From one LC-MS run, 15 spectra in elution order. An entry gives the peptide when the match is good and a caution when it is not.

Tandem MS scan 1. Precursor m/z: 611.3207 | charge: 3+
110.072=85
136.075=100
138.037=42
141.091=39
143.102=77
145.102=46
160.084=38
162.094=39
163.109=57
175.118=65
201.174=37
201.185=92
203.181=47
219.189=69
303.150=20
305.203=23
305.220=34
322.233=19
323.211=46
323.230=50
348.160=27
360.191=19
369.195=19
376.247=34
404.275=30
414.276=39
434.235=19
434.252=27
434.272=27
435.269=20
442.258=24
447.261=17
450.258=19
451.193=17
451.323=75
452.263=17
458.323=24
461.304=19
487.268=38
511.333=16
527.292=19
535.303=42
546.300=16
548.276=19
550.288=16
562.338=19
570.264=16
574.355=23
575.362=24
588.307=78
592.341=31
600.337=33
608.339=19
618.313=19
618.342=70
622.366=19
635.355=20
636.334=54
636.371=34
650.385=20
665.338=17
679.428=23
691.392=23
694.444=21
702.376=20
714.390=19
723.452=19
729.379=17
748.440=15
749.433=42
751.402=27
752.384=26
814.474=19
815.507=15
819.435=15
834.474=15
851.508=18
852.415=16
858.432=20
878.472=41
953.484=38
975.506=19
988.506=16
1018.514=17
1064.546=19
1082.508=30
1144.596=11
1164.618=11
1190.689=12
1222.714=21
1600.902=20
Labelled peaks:
- y1, 175.118
- y4, 487.268
- y5, 588.307
- y7, 852.415
- y9, 1082.508
- b1, 434.252
- b2, 535.303
- b4, 749.433
- b5, 878.472
- b3-H2O, 618.342
- imm Y, 136.075
First choice: [iTRAQ8plex]-ETTIETTYTTNPR selected as M+1
Confidence in the match: 99%
Formula: C71[13C]7H127N20[15N]O29
Taxon: Arachis hypogaea
Measured neutral mass: 1830.940 Da (M+1 peak)

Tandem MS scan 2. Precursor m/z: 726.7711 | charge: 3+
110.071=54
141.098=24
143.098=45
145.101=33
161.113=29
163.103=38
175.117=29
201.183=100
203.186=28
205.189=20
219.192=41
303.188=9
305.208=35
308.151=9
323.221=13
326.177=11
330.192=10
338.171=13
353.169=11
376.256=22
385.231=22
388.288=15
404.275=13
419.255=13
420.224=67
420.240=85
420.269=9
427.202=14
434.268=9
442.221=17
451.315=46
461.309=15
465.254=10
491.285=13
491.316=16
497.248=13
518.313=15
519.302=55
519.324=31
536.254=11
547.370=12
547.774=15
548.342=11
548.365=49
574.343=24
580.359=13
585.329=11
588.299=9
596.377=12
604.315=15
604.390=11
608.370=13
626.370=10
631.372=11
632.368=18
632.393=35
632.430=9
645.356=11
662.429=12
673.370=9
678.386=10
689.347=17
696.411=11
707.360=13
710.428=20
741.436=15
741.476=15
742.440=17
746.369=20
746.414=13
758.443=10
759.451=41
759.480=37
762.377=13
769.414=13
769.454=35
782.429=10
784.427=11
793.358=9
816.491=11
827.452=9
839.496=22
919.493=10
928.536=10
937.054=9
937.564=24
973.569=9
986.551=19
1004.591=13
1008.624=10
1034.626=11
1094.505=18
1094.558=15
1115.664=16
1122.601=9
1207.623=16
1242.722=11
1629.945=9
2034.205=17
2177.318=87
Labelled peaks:
- y1, 451.315
- y2, 548.365
- y4, 759.480
- y5 2+, 596.377
- b1, 420.240
- b2, 519.302
- b3, 632.393
- b4, 769.454
- b4 2+, 385.231
- b7 2+, 710.428
- y4-NH3, 742.440
- a2, 491.316
- a3, 604.390
- imm H, 110.071
First choice: [iTRAQ8plex]-DVIHAFK[iTRAQ8plex]PNPK[iTRAQ8plex]
Confidence in the match: 99%
Formula: C80[13C]21H164N25[15N]3O24
Precursor mass error: -8.0 ppm
Taxon: Arachis hypogaea
Measured neutral mass: 2177.291 Da

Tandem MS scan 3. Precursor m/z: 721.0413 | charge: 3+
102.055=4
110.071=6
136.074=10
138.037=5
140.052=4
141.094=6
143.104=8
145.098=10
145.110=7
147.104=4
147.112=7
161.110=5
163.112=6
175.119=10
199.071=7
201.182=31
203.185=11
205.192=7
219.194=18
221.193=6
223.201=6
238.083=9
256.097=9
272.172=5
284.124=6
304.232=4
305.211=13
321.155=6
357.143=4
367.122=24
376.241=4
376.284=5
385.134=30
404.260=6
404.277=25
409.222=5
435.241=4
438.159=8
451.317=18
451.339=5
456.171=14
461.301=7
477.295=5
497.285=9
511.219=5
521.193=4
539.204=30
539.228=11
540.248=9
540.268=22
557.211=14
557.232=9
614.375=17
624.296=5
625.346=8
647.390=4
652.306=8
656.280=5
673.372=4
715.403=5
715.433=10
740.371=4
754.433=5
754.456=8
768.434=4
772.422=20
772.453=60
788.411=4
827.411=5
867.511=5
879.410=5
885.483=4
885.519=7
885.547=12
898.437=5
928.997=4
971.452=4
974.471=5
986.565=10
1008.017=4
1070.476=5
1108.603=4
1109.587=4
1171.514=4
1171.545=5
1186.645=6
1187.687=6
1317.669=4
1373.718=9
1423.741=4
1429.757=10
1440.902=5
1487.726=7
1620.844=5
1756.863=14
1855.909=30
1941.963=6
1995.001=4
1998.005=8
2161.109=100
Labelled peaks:
- y1, 175.119
- y3, 409.222
- y4, 540.268
- y7, 1186.645
- y10, 1487.726
- y13, 1756.863
- b1, 404.277
- b2, 461.301
- b4, 673.372
- b5, 788.411
- b7, 974.471
- b10, 1620.844
- y2-NH3, 321.155
- a1, 376.284
- imm Y, 136.074
- intact tag, 305.211
First choice: [iTRAQ8plex]-VGPDDADK[iTRAQ8plex]VDMAYR selected as M+1
Confidence in the match: 80%
Runners-up: other, probability 20%
Measured neutral mass: 2160.102 Da (M+1 peak)

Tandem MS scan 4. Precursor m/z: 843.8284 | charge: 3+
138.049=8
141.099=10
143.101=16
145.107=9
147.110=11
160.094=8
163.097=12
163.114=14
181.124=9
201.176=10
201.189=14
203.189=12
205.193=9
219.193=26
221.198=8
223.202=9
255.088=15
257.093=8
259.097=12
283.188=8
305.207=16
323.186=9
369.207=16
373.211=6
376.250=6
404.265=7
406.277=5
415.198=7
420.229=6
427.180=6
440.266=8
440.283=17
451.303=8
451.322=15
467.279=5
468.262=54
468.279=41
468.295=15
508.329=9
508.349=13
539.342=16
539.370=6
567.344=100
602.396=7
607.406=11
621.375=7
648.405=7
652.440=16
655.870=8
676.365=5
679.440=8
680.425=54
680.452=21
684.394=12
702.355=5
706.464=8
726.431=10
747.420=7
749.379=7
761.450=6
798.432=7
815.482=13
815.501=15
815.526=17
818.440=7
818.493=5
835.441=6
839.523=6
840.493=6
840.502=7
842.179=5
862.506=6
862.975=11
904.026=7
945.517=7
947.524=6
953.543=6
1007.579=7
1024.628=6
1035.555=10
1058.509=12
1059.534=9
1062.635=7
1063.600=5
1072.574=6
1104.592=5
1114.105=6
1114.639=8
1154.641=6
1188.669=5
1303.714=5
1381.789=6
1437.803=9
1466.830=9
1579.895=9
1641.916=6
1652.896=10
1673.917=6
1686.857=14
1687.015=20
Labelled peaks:
- y1, 451.322
- y2, 508.349
- y3, 607.406
- y4, 706.464
- y8, 1062.635
- b5, 840.493
- b7, 1024.628
- b10 2+, 655.870
- b11 2+, 684.394
- b12, 1466.830
- b13 2+, 798.432
- b14, 1652.896
- b6-H2O 2+, 468.279
- b14-NH3 2+, 818.440
First choice: [iTRAQ8plex]-TPVHTIATNAGVEGAVVVGK[iTRAQ8plex] selected as M+1
Confidence in the match: 75%
Runners-up: other, probability 25%
Measured neutral mass: 2528.463 Da (M+1 peak)

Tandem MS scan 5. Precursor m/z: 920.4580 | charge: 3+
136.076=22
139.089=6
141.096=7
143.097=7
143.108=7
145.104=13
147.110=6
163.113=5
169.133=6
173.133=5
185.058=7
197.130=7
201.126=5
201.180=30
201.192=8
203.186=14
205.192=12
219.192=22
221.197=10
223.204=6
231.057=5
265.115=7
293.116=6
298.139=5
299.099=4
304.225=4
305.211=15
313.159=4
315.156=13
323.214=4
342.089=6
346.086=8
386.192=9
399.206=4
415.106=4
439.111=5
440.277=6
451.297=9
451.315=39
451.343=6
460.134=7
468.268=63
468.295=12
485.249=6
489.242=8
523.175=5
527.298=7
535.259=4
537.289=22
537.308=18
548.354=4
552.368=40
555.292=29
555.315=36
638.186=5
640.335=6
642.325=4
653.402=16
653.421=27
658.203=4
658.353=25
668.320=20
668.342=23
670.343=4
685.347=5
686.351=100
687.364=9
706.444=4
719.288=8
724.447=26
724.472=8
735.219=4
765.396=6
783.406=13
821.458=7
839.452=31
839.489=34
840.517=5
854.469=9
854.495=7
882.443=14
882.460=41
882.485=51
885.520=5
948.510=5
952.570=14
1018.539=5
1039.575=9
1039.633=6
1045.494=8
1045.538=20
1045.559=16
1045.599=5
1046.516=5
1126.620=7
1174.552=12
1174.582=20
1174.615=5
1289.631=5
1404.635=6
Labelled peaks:
- y1, 451.315
- y2, 552.368
- y3, 653.421
- y4, 724.447
- y5, 839.489
- y6, 952.570
- y7, 1039.575
- y8, 1126.620
- b1, 468.268
- b2, 555.315
- b3, 686.351
- b4, 783.406
- b5, 882.460
- b6, 1045.538
- b7, 1174.582
- y4-H2O, 706.444
- y5-H2O, 821.458
- y8-NH3 2+, 555.292
- b2-H2O, 537.289
- b3-H2O, 668.342
- b4-H2O, 765.396
- a1, 440.277
- a3, 658.353
- int. PV-CO, 169.133
- int. PV, 197.130
- int. YE, 293.116
- imm Y, 136.076
- intact tag, 305.211
First choice: [iTRAQ8plex]-YSMPVYENDDNSSIDATTK[iTRAQ8plex] selected as M+1
Confidence in the match: 50%
Runners-up: [iTRAQ8plex]-YSMPVYEN[Deamidated]DDNSSIDATTK[iTRAQ8plex], probability 40%; [iTRAQ8plex]-YSMPVYENDDN[Deamidated]SSIDATTK[iTRAQ8plex], probability 10%
Either deamidation, or the instrument picked a heavier isotope.
Measured neutral mass: 2758.352 Da (M+1 peak)

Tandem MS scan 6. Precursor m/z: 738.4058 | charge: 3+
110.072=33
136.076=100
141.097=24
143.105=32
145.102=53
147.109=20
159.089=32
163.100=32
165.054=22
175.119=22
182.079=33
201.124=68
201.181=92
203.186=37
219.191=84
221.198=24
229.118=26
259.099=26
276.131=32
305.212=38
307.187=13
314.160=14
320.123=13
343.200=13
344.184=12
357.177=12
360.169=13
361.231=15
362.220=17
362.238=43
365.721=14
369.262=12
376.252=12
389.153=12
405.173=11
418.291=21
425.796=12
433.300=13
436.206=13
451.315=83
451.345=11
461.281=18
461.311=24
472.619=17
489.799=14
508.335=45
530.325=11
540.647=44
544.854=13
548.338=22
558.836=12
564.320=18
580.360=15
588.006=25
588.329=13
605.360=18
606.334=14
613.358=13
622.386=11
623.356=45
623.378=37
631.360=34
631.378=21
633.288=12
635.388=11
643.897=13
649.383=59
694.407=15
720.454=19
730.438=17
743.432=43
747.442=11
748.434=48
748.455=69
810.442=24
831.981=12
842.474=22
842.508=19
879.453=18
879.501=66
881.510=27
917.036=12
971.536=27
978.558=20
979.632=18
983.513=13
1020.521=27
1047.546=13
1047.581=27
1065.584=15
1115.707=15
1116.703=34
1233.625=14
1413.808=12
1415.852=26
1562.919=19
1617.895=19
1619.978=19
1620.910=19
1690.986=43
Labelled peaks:
- y1, 451.315
- y2, 508.335
- y3, 623.356
- y6, 983.513
- y8, 1233.625
- b1, 362.238
- b2, 461.311
- b3, 548.338
- b4, 649.383
- b5, 748.455
- b6, 879.501
- b7, 978.558
- b8, 1065.584
- y3-H2O, 605.360
- y3-NH3, 606.334
- y5-NH3, 879.453
- b3-H2O, 530.325
- b4-H2O, 631.378
- b5-H2O, 730.438
- b8-H2O, 1047.581
- a2, 433.300
- a5, 720.454
- imm Y, 136.076
- imm W, 159.089
- intact tag, 305.212
First choice: [iTRAQ8plex]-GVSTVMVSYSSWN[Deamidated]GK[iTRAQ8plex] selected as M+2
Confidence in the match: 90%
Formula: C84[13C]14H155N23[15N]2O30S
Measured neutral mass: 2212.196 Da (M+2 peak)

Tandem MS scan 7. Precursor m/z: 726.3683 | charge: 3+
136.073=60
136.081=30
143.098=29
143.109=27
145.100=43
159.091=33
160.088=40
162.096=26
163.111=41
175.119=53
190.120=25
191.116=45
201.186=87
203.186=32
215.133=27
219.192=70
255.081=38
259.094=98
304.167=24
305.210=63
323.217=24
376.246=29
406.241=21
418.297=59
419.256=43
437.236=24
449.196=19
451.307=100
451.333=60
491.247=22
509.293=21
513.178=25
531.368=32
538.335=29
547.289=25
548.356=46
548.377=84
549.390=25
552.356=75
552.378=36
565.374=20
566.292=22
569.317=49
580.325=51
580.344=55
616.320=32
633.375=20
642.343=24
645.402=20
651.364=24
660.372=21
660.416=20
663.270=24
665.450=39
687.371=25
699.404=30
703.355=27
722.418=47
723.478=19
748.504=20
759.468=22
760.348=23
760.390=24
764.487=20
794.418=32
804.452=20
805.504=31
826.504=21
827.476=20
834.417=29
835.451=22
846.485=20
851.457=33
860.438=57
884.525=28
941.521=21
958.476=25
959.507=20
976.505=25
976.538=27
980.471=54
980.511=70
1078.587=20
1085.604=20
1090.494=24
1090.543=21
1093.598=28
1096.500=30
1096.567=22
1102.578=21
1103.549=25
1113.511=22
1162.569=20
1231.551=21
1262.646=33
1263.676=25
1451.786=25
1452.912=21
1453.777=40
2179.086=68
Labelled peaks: nothing assigned
First choice: no confident match
Measured neutral mass: 2176.083 Da

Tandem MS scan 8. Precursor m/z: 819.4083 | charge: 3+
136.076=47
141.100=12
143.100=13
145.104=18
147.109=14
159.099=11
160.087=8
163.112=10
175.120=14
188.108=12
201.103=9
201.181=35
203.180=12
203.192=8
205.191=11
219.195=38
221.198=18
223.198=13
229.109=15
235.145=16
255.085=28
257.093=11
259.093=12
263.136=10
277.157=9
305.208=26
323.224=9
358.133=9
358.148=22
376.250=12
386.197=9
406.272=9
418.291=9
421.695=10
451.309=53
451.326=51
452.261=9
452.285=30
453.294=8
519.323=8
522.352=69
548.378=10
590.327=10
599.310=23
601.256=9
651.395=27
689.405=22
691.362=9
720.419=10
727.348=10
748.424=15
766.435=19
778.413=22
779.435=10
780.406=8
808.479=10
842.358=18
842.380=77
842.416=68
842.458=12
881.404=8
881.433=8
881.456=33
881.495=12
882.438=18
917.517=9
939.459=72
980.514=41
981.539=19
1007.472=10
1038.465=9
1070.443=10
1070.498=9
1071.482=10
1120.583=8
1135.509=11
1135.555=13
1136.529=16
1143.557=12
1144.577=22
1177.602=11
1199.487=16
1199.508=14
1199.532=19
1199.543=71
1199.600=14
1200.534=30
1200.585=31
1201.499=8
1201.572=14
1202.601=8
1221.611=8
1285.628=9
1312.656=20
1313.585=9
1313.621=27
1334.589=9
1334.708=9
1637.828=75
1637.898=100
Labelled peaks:
- y1, 451.326
- y2, 522.352
- y3, 651.395
- y4, 766.435
- y5, 881.456
- y6, 980.514
- b1, 452.285
- b2, 599.310
- b4, 842.416
- b5, 939.459
- b6, 1070.498
- b7, 1199.543
- y4-H2O, 748.424
- imm Y, 136.076
First choice: [iTRAQ8plex]-FM[Oxidation]QDPMEIYVDDEAK[iTRAQ8plex] selected as M+1
Confidence in the match: 99%
Formula: C94[13C]14H167N23[15N]2O35S2
Measured neutral mass: 2455.203 Da (M+1 peak)

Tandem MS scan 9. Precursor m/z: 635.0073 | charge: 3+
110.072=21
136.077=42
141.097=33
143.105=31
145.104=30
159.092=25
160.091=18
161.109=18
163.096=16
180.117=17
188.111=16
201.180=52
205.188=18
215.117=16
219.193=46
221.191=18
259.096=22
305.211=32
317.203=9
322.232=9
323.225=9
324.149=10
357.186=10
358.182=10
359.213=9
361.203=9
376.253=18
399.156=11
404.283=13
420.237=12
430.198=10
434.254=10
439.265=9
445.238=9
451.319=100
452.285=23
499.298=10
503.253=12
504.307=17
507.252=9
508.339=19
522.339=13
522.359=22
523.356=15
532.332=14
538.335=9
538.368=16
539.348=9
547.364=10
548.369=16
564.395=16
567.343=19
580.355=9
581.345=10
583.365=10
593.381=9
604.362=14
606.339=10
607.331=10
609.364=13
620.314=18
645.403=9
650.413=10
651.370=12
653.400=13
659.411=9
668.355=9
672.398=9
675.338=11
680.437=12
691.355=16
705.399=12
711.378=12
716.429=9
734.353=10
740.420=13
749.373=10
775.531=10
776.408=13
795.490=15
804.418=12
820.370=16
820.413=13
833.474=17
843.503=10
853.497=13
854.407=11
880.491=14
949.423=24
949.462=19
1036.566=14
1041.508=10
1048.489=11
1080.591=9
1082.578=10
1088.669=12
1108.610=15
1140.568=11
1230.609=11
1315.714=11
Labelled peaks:
- y1, 451.319
- y2, 522.359
- y3, 653.400
- y4, 740.420
- y5, 853.497
- b1, 376.253
- b3, 620.314
- b4, 691.355
- b5, 820.413
- b6, 949.423
- b9-H2O, 1230.609
- intact tag, 305.211
First choice: [iTRAQ8plex]-AEDAEEVLSMAK[iTRAQ8plex] selected as M+2
Confidence in the match: 99%
Formula: C67[13C]14H137N19[15N]2O28S
Taxon: Arachis hypogaea
Measured neutral mass: 1902.000 Da (M+2 peak)

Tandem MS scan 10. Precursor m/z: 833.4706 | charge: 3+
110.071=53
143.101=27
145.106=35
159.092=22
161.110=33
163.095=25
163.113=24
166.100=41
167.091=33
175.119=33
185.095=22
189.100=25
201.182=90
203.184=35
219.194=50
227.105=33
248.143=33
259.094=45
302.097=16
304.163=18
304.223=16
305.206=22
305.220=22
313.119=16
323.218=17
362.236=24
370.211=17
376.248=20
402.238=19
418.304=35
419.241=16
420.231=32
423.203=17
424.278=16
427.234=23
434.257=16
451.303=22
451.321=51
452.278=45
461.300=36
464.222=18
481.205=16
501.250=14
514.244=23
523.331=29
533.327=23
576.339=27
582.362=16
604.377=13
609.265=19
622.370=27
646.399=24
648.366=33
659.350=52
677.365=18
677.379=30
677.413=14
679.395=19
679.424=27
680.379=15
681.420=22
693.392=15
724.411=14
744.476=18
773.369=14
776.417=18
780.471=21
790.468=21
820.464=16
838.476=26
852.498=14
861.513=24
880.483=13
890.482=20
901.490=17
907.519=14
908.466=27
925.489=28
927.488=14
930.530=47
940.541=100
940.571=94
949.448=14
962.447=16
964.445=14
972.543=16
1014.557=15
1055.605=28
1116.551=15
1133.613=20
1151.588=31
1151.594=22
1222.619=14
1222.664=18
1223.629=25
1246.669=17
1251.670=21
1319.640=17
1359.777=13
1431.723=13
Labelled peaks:
- y1, 451.321
- y2, 582.362
- y3, 679.424
- y4, 780.471
- b1, 452.278
- b5, 838.476
- b6, 925.489
- b8, 1151.588
- b9, 1222.619
- y7-H2O 2+, 523.331
- b3-H2O, 604.377
- b5-H2O, 820.464
- a1, 424.278
- b9 isotope, 1223.629
First choice: [iTRAQ8plex]-FAVTDSPEAPLVIATPMK[iTRAQ8plex] selected as M+3
Confidence in the match: 80%
Runners-up: other, probability 20%
Measured neutral mass: 2497.390 Da (M+3 peak)

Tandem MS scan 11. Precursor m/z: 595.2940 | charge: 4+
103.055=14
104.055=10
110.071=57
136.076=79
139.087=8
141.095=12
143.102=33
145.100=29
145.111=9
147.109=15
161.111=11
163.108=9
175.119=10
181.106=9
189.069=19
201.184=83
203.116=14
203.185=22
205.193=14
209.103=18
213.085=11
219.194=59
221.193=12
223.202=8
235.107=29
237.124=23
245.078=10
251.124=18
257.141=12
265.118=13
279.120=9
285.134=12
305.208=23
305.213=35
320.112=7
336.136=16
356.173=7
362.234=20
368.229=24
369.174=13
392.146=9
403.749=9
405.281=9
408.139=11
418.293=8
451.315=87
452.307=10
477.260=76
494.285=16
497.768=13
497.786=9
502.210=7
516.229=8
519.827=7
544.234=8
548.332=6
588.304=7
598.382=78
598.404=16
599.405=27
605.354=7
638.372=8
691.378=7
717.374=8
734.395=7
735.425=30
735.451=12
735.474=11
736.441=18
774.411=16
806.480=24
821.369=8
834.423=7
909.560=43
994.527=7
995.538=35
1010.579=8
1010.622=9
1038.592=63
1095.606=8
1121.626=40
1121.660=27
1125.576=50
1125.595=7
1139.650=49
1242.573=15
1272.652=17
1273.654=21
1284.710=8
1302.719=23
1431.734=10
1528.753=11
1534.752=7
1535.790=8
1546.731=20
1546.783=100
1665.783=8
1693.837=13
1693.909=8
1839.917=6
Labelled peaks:
- y1, 451.315
- y2, 598.382
- y3, 735.451
- y3 2+, 368.229
- y4, 806.480
- y4 2+, 403.749
- y6, 994.527
- y6 2+, 497.768
- imm M, 104.055
- imm H, 110.071
- imm Y, 136.076
- intact tag, 305.213
- y6 isotope, 995.538
First choice: [iTRAQ8plex]-ETYEDFFM[Oxidation]GMAHFK[iTRAQ8plex] selected as M+1
Confidence in the match: 35%
Runners-up: [iTRAQ8plex]-ETYEDFFMGM[Oxidation]AHFK[iTRAQ8plex] selected as M+1, probability 10%; other, probability 55%
Positional isomers that this scan does not fully resolve.
Measured neutral mass: 2377.147 Da (M+1 peak)

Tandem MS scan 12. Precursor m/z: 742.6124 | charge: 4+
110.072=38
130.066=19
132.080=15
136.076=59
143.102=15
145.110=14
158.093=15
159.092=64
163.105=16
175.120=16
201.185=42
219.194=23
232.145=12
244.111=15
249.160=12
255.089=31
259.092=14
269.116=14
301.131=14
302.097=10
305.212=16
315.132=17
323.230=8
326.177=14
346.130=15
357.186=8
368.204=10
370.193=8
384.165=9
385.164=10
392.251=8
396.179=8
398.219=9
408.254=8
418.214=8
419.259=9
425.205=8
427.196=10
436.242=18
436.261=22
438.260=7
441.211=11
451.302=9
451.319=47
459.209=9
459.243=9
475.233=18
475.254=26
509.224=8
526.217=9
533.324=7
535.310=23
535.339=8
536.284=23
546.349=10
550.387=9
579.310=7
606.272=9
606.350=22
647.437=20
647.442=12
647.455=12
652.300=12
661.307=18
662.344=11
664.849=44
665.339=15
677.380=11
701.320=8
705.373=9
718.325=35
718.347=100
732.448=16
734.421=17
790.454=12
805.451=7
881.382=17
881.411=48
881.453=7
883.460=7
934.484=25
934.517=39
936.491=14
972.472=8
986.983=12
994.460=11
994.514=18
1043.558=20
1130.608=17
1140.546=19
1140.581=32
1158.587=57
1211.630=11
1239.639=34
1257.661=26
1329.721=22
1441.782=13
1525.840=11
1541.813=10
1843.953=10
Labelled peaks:
- y1, 175.120
- y2, 232.145
- y3, 418.214
- y4, 475.233
- y5, 661.307
- y6, 718.347
- y7, 881.411
- y7 2+, 441.211
- b1, 436.261
- b3, 606.350
- b5, 734.421
- b6, 805.451
- b7, 934.484
- b8 2+, 536.284
- b9, 1158.587
- b10, 1257.661
- b11 2+, 664.849
- b12, 1441.782
- b16, 1843.953
- b17 2+, 986.983
- y1-NH3, 158.093
- y6-NH3, 701.320
- b9-H2O, 1140.581
- b10-H2O, 1239.639
- a1, 408.254
- int. GW, 244.111
- int. GWG, 301.131
- int. EDG, 302.097
- int. ITED, 459.209
- imm H, 110.072
- imm Y, 136.076
- imm W, 159.092
- intact tag, 305.212
First choice: [iTRAQ8plex]-MVAAGAEHSVAITEDGELYGWGWGR selected as M+1
Confidence in the match: 99%
Formula: C125[13C]7H196N35[15N]O40S
Measured neutral mass: 2966.420 Da (M+1 peak)

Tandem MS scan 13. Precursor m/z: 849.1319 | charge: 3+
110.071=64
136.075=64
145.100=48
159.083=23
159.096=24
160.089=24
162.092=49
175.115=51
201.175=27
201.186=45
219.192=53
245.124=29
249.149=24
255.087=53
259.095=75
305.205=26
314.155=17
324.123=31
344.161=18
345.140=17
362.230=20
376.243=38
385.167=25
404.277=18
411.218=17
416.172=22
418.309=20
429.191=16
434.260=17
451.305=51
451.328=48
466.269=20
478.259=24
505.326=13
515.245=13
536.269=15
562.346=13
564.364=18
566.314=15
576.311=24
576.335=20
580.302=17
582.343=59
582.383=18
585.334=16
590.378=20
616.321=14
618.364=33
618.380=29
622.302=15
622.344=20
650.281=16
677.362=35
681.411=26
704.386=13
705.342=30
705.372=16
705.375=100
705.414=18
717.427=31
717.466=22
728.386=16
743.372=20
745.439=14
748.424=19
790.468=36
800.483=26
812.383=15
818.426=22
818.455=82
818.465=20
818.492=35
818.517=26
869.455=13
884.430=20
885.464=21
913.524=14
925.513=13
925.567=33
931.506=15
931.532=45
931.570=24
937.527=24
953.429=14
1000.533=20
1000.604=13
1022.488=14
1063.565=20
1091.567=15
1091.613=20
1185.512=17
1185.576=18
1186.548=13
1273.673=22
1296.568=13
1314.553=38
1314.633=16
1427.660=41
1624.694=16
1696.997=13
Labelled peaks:
- y16 3+, 728.386
- b1, 362.230
- b3, 576.335
- b4, 705.372
- b5, 818.455
- b6, 931.532
- b7, 1091.567
- b6-H2O, 913.524
- b9-H2O, 1273.673
First choice: [iTRAQ8plex]-GVDEIIC[Carbamidomethyl]ISVNDPFVMK[iTRAQ8plex] selected as M+1
Confidence in the match: 35%
Runners-up: [iTRAQ8plex]-GVDEIIC[Carbamidomethyl]ISVN[Deamidated]DPFVMK[iTRAQ8plex], probability 5%; other, probability 60%
Either deamidation, or the instrument picked a heavier isotope.
Measured neutral mass: 2544.374 Da (M+1 peak)

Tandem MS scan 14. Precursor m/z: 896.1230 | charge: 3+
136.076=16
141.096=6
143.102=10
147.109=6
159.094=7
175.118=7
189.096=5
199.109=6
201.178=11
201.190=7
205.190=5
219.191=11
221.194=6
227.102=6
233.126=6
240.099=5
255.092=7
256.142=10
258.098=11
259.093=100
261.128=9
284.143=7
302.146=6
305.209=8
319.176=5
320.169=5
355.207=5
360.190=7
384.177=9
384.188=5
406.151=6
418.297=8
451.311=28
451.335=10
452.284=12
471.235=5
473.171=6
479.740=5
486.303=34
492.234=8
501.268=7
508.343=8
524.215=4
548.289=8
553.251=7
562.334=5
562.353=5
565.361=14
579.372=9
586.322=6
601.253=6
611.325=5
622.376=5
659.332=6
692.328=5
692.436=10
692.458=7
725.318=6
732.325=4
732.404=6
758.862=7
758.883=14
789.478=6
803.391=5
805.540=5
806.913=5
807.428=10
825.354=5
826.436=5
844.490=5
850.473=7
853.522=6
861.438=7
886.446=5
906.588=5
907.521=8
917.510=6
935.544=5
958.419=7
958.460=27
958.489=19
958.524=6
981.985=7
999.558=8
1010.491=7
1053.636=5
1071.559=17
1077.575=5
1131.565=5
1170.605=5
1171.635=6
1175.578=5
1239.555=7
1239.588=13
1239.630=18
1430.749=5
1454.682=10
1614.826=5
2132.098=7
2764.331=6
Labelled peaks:
- y1, 175.118
- y4, 486.303
- y8, 958.460
- y8 2+, 479.740
- y9, 1071.559
- y10, 1170.605
- y12, 1430.749
- b1, 452.284
- b2, 565.361
- imm Y, 136.076
First choice: [iTRAQ8plex]-FLQM[Oxidation]ADDNPYVIPEMDPTLR selected as M+1
Confidence in the match: 45%
Runners-up: [iTRAQ8plex]-FLQM[Oxidation]ADDN[Deamidated]PYVIPEMDPTLR, probability 30%; [iTRAQ8plex]-FLQ[Deamidated]M[Oxidation]ADDNPYVIPEMDPTLR, probability 10%; other, probability 15%
Either deamidation, or the instrument picked a heavier isotope.
Taxon: Arachis hypogaea
Measured neutral mass: 2685.347 Da (M+1 peak)

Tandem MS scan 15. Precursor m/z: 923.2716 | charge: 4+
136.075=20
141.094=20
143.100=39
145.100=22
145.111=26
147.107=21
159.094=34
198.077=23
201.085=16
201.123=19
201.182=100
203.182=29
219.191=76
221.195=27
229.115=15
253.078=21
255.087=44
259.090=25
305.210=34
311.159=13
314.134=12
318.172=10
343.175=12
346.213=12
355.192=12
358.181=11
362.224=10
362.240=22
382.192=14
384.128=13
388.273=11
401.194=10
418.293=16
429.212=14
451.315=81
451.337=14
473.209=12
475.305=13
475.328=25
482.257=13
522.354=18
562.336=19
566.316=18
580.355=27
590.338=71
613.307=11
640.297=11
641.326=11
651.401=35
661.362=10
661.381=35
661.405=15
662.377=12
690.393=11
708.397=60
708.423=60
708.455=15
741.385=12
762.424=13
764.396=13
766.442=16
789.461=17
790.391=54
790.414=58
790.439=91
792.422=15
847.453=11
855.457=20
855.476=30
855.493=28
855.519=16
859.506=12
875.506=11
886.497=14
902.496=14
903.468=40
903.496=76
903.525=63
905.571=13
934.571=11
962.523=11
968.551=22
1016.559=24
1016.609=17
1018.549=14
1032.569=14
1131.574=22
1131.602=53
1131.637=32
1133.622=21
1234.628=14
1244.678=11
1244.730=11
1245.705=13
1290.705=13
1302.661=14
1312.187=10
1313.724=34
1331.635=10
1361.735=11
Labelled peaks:
- y1, 451.315
- y2, 580.355
- y3, 651.401
- y4, 708.423
- y5, 855.493
- b1, 362.240
- b3, 590.338
- b4, 661.381
- b5, 790.414
- b6, 903.496
- b7, 1016.609
- b8, 1131.637
- b13 2+, 1032.569
- b10-H2O, 1313.724
- a5, 762.424
- imm W, 159.094
- intact tag, 305.210
First choice: [iTRAQ8plex]-GLDAELLDLSWNK[iTRAQ8plex]LEGDGSVLFGAEK[iTRAQ8plex] selected as M+1
Confidence in the match: 75%
Runners-up: [iTRAQ8plex]-GLDAELLDLSWN[Deamidated]K[iTRAQ8plex]LEGDGSVLFGAEK[iTRAQ8plex], probability 25%
Either deamidation, or the instrument picked a heavier isotope.
Measured neutral mass: 3689.057 Da (M+1 peak)

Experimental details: This sample is of Arachis hypogaea origin. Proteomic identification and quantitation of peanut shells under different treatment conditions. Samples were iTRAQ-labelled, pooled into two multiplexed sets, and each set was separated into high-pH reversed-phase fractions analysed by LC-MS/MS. The sample: run type: fraction series; material: shell; extract: high-pH reversed-phase peptide fraction; itraq channels: mixed treatment conditions. Cleavage enzyme: trypsin. Recorded on TripleTOF 5600.